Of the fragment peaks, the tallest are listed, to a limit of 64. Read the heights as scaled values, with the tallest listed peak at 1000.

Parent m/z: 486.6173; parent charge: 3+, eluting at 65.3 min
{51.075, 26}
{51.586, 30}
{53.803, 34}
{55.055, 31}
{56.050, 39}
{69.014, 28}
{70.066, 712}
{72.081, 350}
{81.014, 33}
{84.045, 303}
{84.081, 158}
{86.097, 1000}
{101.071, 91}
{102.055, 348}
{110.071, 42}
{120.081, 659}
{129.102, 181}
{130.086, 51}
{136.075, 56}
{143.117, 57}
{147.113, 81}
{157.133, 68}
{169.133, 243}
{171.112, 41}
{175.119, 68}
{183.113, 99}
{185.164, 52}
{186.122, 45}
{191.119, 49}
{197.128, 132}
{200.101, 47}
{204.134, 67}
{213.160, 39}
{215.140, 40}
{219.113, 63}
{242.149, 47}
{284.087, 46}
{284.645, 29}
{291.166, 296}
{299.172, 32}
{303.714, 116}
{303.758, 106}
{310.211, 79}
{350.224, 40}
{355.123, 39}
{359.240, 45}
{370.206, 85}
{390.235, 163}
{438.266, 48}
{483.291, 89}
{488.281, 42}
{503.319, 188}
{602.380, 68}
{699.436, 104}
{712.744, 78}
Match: LGIQAFEPVLVSGK 99%
Calculated mass: 1456.8290 Da | Precursor mass error: +0.8 ppm | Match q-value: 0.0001 | Precursor neutral mass: 1456.830 Da
Matched peaks: {"y1": 147.113, "y2": 204.134, "y3": 291.166, "y4": 390.235, "y5": 503.319, "y6": 602.380, "y7": 699.436, "y7^2+": 350.224, "y9^2+": 488.281, "b2": 171.112, "b5": 483.291, "y1-H2O": 129.102, "y1-NH3": 130.086, "y2-H2O": 186.122, "a2": 143.117, "int(PV-CO)": 169.133, "int(VL-CO)": 185.164, "int(AF-CO)": 191.119, "int(PV)": 197.128, "int(QA)": 200.101, "int(VL)": 213.160, "int(AF)": 219.113, "int(IQ)": 242.149, "int(GIQ)": 299.172, "int(PVL)": 310.211, "int(GIQA)": 370.206, "Imm-P": 70.066, "Imm-V": 72.081, "Imm-E-H2O": 84.045, "Imm-K-NH3": 84.081, "Imm-L/I": 86.097, "Imm-Q": 101.071, "Imm-E": 102.055, "Imm-F": 120.081}

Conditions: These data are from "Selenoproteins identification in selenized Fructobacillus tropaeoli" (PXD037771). The sample was prepared from Fructobacillus tropaeoli. The sample: strain: CRL 2034; material: cell-free extract; medium: MRSf; time: 24 h growth; extract: size-exclusion chromatography selenium peak fraction, trypsin digest. Protease used: trypsin. Precursors were fragmented using HCD; instrument: Q Exactive HF.